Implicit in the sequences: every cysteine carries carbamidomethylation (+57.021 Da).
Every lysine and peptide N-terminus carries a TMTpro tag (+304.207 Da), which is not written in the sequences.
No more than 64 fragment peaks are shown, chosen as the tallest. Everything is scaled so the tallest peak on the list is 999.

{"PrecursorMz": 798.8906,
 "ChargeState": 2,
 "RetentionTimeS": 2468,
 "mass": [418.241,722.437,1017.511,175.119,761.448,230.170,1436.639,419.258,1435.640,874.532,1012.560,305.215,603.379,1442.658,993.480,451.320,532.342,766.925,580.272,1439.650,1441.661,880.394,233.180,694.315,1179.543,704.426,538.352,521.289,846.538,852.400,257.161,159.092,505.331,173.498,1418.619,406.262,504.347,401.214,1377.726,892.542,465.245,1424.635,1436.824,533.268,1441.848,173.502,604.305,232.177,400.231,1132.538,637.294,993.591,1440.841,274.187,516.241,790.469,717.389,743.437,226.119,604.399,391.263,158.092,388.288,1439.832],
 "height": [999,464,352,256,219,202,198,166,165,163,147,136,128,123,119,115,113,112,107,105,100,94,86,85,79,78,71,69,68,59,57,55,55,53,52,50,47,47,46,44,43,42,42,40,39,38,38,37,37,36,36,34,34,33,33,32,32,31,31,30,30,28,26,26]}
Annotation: 175.119 -> y1+; 274.187 -> y2+; 418.241 -> y4+; 533.268 -> y5+; 604.305 -> y6+; 717.389 -> y7+; 1017.511 -> y10+; 1132.538 -> y11+; 465.245 -> b1+; 580.272 -> b2+; 637.294 -> b3+; 694.315 -> b4+; 880.394 -> b5+; 993.480 -> b6+; 1179.543 -> b8+; 158.092 -> y1-NH3+; 257.161 -> y2-NH3+; 400.231 -> y4-H2O+; 401.214 -> y4-NH3+; 516.241 -> y5-NH3+; 852.400 -> a5+; 159.092 -> imm W; 305.215 -> tag ion
Matches:
- CDGGWLADGSVR (99%)
Modifications: only the fixed ones | Chemical formula: C61[13C]7H106N18[15N]2O22S | Explained intensity: 43% | Bonds covered: 10 of 11 | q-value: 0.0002 | Organism: Rattus norvegicus | Neutral mass: 1595.767 Da | Order not fixed by the main ion series: G9-S10

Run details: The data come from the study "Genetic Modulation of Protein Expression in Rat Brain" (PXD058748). Derived from Rattus norvegicus. The sample: material: whole brain. Digest: trypsin. The measurements used Orbitrap Fusion as the mass spectrometer and HCD for fragmentation.